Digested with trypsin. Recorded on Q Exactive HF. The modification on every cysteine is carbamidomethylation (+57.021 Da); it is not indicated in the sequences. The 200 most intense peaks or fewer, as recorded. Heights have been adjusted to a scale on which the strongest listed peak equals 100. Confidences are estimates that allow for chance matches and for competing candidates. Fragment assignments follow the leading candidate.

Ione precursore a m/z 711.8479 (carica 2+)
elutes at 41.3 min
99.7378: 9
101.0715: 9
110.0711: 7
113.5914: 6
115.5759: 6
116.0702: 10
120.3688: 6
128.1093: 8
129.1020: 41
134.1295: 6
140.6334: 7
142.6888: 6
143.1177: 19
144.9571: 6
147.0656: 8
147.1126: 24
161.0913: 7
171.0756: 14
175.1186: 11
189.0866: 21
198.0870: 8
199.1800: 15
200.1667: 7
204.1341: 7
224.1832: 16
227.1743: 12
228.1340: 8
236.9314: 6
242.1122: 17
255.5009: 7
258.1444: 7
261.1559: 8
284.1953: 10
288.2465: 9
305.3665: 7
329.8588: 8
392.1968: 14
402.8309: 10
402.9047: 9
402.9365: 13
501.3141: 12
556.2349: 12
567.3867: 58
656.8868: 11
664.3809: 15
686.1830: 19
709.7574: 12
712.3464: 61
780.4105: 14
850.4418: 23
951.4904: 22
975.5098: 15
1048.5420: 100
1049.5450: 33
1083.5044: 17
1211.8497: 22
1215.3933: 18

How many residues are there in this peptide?
It contains 14 residues.

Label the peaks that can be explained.
y1 +R 175.1186, y5 501.3141, y6 +Y 664.3809, y8 +AD 850.4418, y9 +T 951.4904, y10 +P 1048.5420, b2 +TS 189.0866, b2-H2O 171.0756, b3-H2O 242.1122, a2 161.0913, int VAG 228.1340, y10 13C 1049.5450

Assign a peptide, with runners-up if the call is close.
TSADPTADYVAGVR, 0.99

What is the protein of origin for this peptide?
Dihydroorotate dehydrogenase (quinone), mitochondrial (G4VFD7), residues 175 to 188.